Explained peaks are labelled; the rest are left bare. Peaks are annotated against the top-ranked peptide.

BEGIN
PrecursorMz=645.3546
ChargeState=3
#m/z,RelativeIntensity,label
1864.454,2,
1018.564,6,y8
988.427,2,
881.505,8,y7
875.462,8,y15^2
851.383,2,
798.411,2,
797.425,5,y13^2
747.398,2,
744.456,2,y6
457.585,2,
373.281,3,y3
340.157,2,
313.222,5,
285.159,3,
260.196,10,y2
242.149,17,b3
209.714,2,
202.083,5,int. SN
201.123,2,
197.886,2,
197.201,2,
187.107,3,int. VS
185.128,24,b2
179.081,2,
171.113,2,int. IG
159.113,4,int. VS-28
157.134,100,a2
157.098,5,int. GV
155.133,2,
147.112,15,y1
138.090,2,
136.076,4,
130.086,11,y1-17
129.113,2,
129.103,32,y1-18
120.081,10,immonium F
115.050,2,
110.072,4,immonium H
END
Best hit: AIGVSNFQVHHLEELLK - firm
Calculated monoisotopic mass: 1933.0421 Da
Intensity explained: 87%
Taxon: Bacillus subtilis

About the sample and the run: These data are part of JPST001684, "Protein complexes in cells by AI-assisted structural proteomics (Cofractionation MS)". The sample was taken from Bacillus subtilis subsp. subtilis str. 168. Recorded for this sample: strain: 168. Protease for the digest: trypsin. Data were collected on Q Exactive.